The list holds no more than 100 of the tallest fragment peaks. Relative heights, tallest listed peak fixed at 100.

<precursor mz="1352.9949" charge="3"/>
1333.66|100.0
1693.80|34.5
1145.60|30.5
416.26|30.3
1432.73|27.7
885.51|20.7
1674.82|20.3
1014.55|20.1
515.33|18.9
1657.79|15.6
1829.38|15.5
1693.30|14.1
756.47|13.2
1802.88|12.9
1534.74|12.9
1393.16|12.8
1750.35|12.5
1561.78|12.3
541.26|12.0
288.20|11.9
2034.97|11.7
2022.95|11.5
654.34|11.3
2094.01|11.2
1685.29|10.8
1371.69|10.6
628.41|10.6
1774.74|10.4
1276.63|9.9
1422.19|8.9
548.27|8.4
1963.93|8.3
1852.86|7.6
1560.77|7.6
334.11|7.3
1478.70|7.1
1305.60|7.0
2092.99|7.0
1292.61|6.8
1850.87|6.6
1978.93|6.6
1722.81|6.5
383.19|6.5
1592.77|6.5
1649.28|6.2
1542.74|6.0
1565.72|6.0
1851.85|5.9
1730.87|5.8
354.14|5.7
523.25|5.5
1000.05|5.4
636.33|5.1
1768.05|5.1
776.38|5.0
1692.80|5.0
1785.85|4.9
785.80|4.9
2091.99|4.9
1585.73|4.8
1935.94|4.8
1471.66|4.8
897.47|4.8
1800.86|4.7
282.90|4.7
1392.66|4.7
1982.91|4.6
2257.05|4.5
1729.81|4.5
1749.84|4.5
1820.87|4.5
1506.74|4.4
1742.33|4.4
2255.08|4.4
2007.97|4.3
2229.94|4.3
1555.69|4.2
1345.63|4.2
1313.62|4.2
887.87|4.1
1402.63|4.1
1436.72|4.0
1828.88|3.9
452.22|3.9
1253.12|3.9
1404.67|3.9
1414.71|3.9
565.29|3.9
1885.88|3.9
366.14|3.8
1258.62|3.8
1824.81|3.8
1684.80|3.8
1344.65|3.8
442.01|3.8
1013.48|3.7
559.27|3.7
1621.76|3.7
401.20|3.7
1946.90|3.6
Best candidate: ASLEGTLAETQNRYGMQLAGYQNQVGMMEEQLVQLR
Assignment confidence: very strong, 99%
PTMs: none | Calculated monoisotopic mass: 4055.9503 Da | Error: +3.1 ppm | Share of listed intensity explained: 70% | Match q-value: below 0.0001 | From protein: Keratin, type I cytoskeletal 13-like (LOC115575999, A0A671WEC4) | Taxon: Sparus aurata | Neutral mass: 4055.963 Da | Order taken from the database: A1-E4, G5-T6, E9-T10, N12-R13, G15-M16, L35-R36
Assigned peaks: {"y(2)": 288.20, "y(3)": 416.26, "y(4)": 515.33, "y(5)": 628.41, "y(6)": 756.47, "y(7)": 885.51, "y(8)": 1014.55, "y(9)": 1145.60, "y(10)": 1276.63, "y(11)": 1333.66, "y(12)": 1432.73, "y(13)": 1560.77, "y(14)": 1674.82, "y(15)": 1802.88, "y(17)": 2022.95, "y(18)": 2094.01, "y(25)^2": 1478.70, "y(26)^2": 1542.74, "y(28)^2": 1657.79, "y(29)^2": 1693.30, "y(30)^2": 1749.84, "y(32)^2": 1828.88, "b(4)": 401.20, "b(6)": 559.27, "b(13)": 1371.69, "b(14)": 1534.74, "b(16)": 1722.81, "b(17)": 1850.87, "b(18)": 1963.93, "b(19)": 2034.97, "b(20)": 2091.99, "b(21)": 2255.08, "y(10)-18": 1258.62, "y(12)-18": 1414.71, "y(15)-17": 1785.85, "y(28)-17^2": 1649.28, "y(29)-17^2": 1684.80, "b(4)-18": 383.19, "b(6)-18": 541.26, "b(7)-18": 654.34, "b(18)-17": 1946.90, "a(14)": 1506.74, "a(18)": 1935.94, "y(13) isotope": 1561.78, "y(29)-17^2 isotope": 1685.29, "y(29)^2 isotope": 1693.80, "y(30)^2 isotope": 1750.35, "y(32)^2 isotope": 1829.38, "b(20) isotope": 2092.99}

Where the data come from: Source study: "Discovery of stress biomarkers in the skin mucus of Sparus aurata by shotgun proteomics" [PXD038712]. Organism(s): Sparus aurata. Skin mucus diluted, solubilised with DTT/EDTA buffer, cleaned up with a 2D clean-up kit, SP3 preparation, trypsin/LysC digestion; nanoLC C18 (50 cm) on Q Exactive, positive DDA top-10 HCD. Sample details: material: skin mucus; treatment: hypoxia. Proteins were digested with trypsin. Instrument of acquisition: Q Exactive.